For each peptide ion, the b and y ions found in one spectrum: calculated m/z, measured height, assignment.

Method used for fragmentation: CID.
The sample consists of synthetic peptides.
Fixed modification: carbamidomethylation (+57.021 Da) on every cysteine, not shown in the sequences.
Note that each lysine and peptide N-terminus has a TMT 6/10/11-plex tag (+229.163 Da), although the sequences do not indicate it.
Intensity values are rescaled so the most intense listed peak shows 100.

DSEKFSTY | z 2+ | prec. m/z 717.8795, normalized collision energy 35
pk 627.343 100 = b7^2
pk 576.819 94 = b6^2
pk 533.303 66 = b5^2
pk 1090.562 48 = y7
pk 345.197 39 = b1
pk 459.768 39 = b4^2
pk 874.487 38 = y5
pk 561.272 37 = b3
pk 432.229 10 = b2
pk 1003.530 10 = y6
pk 918.530 5 = b4
pk 1065.598 3 = b5
pk 1152.630 3 = b6
pk 283.129 2 = y2

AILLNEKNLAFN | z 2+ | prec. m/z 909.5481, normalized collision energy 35
pk 769.987 100 = b10^2
pk 843.521 95 = b11^2
pk 677.927 77 = b8^2
pk 734.469 64 = b9^2
pk 527.375 20 = b3
pk 640.460 18 = b4
pk 414.291 13 = b2
pk 754.502 13 = b5
pk 883.545 13 = b6
pk 620.905 10 = b7^2
pk 1064.594 9 = y7
pk 301.207 8 = b1
pk 935.551 7 = y6
pk 1240.803 5 = b7
pk 1291.721 5 = y9
pk 1178.637 4 = y8
pk 1404.805 4 = y10
pk 759.448 2 = y11^2
pk 1354.846 1 = b8
pk 1517.889 1 = y11

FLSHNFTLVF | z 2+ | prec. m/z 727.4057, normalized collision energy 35
pk 644.866 100 = b9^2
pk 595.332 71 = b8^2
pk 538.790 28 = b7^2
pk 488.266 15 = b6^2
pk 414.732 6 = b5^2
pk 975.525 4 = b6
pk 577.355 3 = b3
pk 714.414 3 = b4
pk 377.239 2 = b1
pk 378.239 2 = y3
pk 828.457 2 = b5
pk 1076.573 2 = b7
pk 1189.657 1 = b8

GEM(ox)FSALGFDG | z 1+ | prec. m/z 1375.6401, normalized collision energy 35
pk 1300.608 100 = b10
pk 981.491 47 = b7
pk 1185.581 31 = b9
pk 868.407 27 = b6
pk 1038.513 20 = b8
pk 797.370 15 = b5
pk 710.338 6 = b4
pk 416.234 5 = b2
pk 563.270 5 = b3

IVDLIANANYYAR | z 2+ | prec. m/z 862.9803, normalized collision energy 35
pk 557.350 100 = b3
pk 1168.611 74 = y10
pk 783.518 40 = b5
pk 942.443 40 = y8
pk 686.326 36 = y5
pk 1382.706 34 = y12
pk 670.434 33 = b4
pk 1283.638 26 = y11
pk 1055.527 24 = y9
pk 343.254 21 = b1
pk 442.323 17 = b2
pk 757.363 14 = y6
pk 871.406 10 = y7
pk 572.283 9 = y4
pk 584.809 9 = y10^2
pk 691.857 9 = y12^2
pk 968.598 9 = b7
pk 1039.635 9 = b8
pk 1153.678 9 = b9
pk 1316.741 7 = b10
pk 1550.842 7 = b12
pk 642.323 5 = y11^2
pk 1479.804 3 = b11
pk 471.725 2 = y8^2
pk 528.267 2 = y9^2

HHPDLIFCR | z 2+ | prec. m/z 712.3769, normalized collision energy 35
pk 920.466 100 = y7
pk 1057.525 57 = y8
pk 504.288 55 = b2
pk 367.229 46 = b1
pk 942.536 10 = b6
pk 595.302 8 = y4
pk 829.452 8 = b5
pk 415.230 7 = b5^2
pk 460.737 7 = y7^2
pk 482.218 7 = y3
pk 823.413 6 = y6
pk 471.772 5 = b6^2
pk 529.266 5 = y8^2
pk 625.321 5 = b8^2
pk 1089.604 5 = b7
pk 545.306 4 = b7^2
pk 1249.635 4 = b8
pk 358.688 3 = b4^2
pk 601.341 3 = b3
pk 708.386 3 = y5
pk 716.368 3 = b4
pk 335.150 2 = y2

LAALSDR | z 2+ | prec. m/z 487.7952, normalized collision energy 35
pk 800.472 100 = b6
pk 175.119 50 = y1
pk 598.413 38 = b4
pk 632.336 33 = y6
pk 414.291 32 = b2
pk 343.254 23 = b1
pk 685.445 18 = b5
pk 561.299 10 = y5
pk 377.178 4 = y3
pk 290.146 2 = y2

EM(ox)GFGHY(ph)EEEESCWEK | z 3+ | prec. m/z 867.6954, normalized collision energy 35
pk 938.460 100 = y5
pk 832.313 99 = b11^2
pk 691.398 83 = y3
pk 767.360 72 = b5
pk 1113.405 71 = b15^2
pk 703.270 68 = b9^2
pk 505.318 64 = y2
pk 376.276 61 = y1
pk 851.428 55 = y4
pk 1067.503 43 = y6
pk 849.334 35 = y10^2
pk 638.749 34 = b8^2
pk 1048.884 33 = b14^2
pk 574.228 30 = b7^2
pk 1196.546 25 = y7
pk 452.713 19 = b6^2
pk 955.844 16 = b13^2
pk 904.418 15 = b6
pk 506.248 13 = b2
pk 727.819 12 = y9^2
pk 1325.588 12 = y8
pk 710.338 11 = b4
pk 1147.448 10 = b7
pk 875.829 8 = b12^2
pk 1454.631 7 = y9
pk 359.213 6 = b1
pk 663.298 6 = y8^2
pk 1276.491 6 = b8
pk 598.776 5 = y7^2
pk 1121.937 5 = y15^2
pk 1405.533 5 = b9
pk 917.863 4 = y11^2
pk 1019.908 4 = y13^2
pk 563.270 3 = b3
pk 1534.576 3 = b10
pk 1663.619 3 = b11
pk 534.255 2 = y6^2
pk 1697.660 2 = y10
pk 426.218 1 = y4^2

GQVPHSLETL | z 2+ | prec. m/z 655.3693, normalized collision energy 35
pk 539.298 100 = b8^2
pk 589.822 46 = b9^2
pk 514.319 33 = b3
pk 418.235 23 = b6^2
pk 475.276 16 = y4
pk 748.430 16 = b5
pk 796.420 16 = y7
pk 374.719 12 = b5^2
pk 415.250 6 = b2
pk 835.462 6 = b6
pk 948.546 3 = b7
pk 611.371 2 = b4
pk 562.308 1 = y5
pk 699.367 1 = y6

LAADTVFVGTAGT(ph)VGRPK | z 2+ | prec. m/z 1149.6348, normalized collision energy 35
pk 947.540 100 = b7
pk 962.001 77 = b17^2
pk 1046.608 48 = b8
pk 800.472 46 = b6
pk 1498.798 41 = y12
pk 1351.730 39 = y11
pk 849.961 29 = y14^2
pk 376.276 27 = y1
pk 701.403 27 = b5
pk 1103.630 24 = b9
pk 1023.555 19 = y7
pk 473.328 17 = y2
pk 913.474 15 = b16^2
pk 1094.592 14 = y8
pk 1597.866 14 = y13
pk 978.511 13 = y17^2
pk 1252.661 13 = y10
pk 942.993 12 = y16^2
pk 600.355 11 = b4
pk 799.437 8 = y13^2
pk 1922.994 8 = b17
pk 676.368 7 = y11^2
pk 1698.914 6 = y14
pk 485.328 4 = b3
pk 686.451 4 = y4
pk 966.534 4 = y6
pk 1332.736 4 = b12
pk 343.254 3 = b1
pk 626.834 3 = y10^2
pk 907.474 3 = y15^2
pk 1195.640 3 = y9
pk 1204.677 3 = b10
pk 1825.941 3 = b16
pk 1884.978 3 = y16
pk 1956.015 3 = y17
pk 629.430 2 = y3
pk 785.519 2 = y5
pk 1275.715 2 = b11
pk 1612.818 2 = b14
pk 1513.750 1 = b13
pk 1669.840 1 = b15

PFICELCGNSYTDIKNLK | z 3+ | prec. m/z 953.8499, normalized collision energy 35
pk 537.376 100 = y5^2
pk 936.008 100 = y12^2
pk 876.449 64 = b5
pk 376.276 50 = y1
pk 1129.073 50 = b15^2
pk 992.551 36 = y13^2
pk 1137.087 36 = y15^2
pk 474.291 32 = b2
pk 587.375 32 = b3
pk 770.461 32 = y9^2
pk 989.533 32 = b6
pk 1193.629 27 = y16^2
pk 1242.637 27 = b17^2
pk 603.403 23 = y3
pk 827.482 23 = y10^2
pk 855.993 23 = y11^2
pk 1186.095 23 = b16^2
pk 1786.798 23 = b13
pk 726.945 18 = y8^2
pk 747.406 18 = b4
pk 960.661 18 = y4
pk 1149.563 18 = b7
pk 1289.819 18 = y7
pk 1320.628 18 = b9
pk 480.834 14 = y4^2
pk 489.360 14 = y2
pk 594.889 14 = y6^2
pk 645.413 14 = y7^2
pk 1057.072 14 = y14^2
pk 1073.745 14 = y5
pk 1188.772 14 = y6
pk 1206.585 14 = b8
pk 1267.163 9 = y17^2
pk 1452.883 9 = y8
pk 1407.660 5 = b10
pk 1539.915 5 = y9

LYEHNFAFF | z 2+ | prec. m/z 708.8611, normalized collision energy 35
pk 552.787 100 = b7^2
pk 626.322 52 = b8^2
pk 443.735 31 = b5^2
pk 517.269 31 = b6^2
pk 456.206 23 = y7^2
pk 343.254 20 = b1
pk 1074.468 18 = y8
pk 635.360 16 = b3
pk 772.419 6 = b4
pk 386.713 5 = b4^2
pk 886.462 4 = b5
pk 1104.568 4 = b7
pk 313.155 3 = y2
pk 506.318 2 = b2
pk 531.260 2 = y4
pk 645.303 2 = y5
pk 782.362 2 = y6
pk 1033.530 2 = b6
pk 911.405 1 = y7

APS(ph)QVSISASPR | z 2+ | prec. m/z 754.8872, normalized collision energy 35
pk 301.207 100 = b1
pk 717.389 81 = y7
pk 944.516 78 = y9
pk 1208.567 66 = y11
pk 1111.514 63 = y10
pk 517.273 41 = y5
pk 792.385 28 = b5
pk 816.457 22 = y8
pk 630.357 17 = y6
pk 359.204 15 = y3
pk 272.172 14 = y2
pk 430.241 14 = y4
pk 693.317 11 = b4
pk 1334.656 11 = b11
pk 565.258 7 = b3
pk 604.787 7 = y11^2
pk 992.502 7 = b7
pk 1237.603 5 = b10
pk 398.260 4 = b2
pk 879.417 4 = b6
pk 1150.571 4 = b9
pk 315.682 3 = y6^2
pk 472.762 3 = y9^2
pk 1079.534 3 = b8
pk 408.732 2 = y8^2
pk 556.261 2 = y10^2

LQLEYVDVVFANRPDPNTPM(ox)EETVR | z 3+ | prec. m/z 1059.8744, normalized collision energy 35
pk 995.036 100 = b15^2
pk 1189.667 26 = b8
pk 1044.513 6 = y18^2
pk 1090.598 6 = b7
pk 888.996 4 = b13^2
pk 713.440 3 = b4
pk 471.313 1 = b2
pk 876.503 1 = b5
pk 1151.107 1 = b18^2
pk 1233.092 1 = y21^2
pk 1288.735 1 = b9
pk 1402.194 1 = b22^2